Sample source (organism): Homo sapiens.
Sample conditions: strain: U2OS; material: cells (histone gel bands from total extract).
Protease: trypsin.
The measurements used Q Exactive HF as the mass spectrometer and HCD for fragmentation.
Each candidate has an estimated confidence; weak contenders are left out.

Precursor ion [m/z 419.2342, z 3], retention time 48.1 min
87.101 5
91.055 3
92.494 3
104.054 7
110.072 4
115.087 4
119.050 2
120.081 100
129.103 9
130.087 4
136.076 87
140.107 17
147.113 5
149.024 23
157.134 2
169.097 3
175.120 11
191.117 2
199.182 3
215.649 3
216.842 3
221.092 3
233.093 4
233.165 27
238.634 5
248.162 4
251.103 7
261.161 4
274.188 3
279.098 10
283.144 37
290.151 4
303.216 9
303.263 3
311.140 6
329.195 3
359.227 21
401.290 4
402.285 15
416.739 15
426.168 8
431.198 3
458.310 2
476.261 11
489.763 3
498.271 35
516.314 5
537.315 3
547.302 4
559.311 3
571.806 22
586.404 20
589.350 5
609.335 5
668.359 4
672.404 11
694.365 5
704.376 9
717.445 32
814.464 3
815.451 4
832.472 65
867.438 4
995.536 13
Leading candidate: IFYDMK[Propionyl]VRK
Chance of being right: 0.90
PTMs: propionylation on K6 | Molecular formula: C59H94N14O14S | Calculated mass: 1254.6795 Da | Error: +1.0 ppm | Explained intensity: 75% | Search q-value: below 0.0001 | Protein match: Destrin (DSTN, P60981) | Species: Homo sapiens | Residues whose order the peaks leave open: none
Peaks accounted for: F immonium = 120.08, Y immonium = 136.08, y6 = 832.47, int. FY-CO = 283.14, y7(2+) = 498.27, y5 = 717.45, a2 = 233.17, y8(2+) = 571.81, y5(2+) = 359.23, y4 = 586.40, y6(2+) = 416.74, y3 = 402.29, y7 = 995.54, int. YD = 279.10, y2 = 303.22, y1-H2O = 129.10, int. FYD = 426.17, M immonium = 104.05, int. YD-CO = 251.10, int. FY = 311.14, y1 = 147.11, y6-NH3 = 815.45, b2 = 261.16, y1-NH3 = 130.09, int. DMK[Propionyl] = 431.20, y6-H2O = 814.46, y7-NH3(2+) = 489.76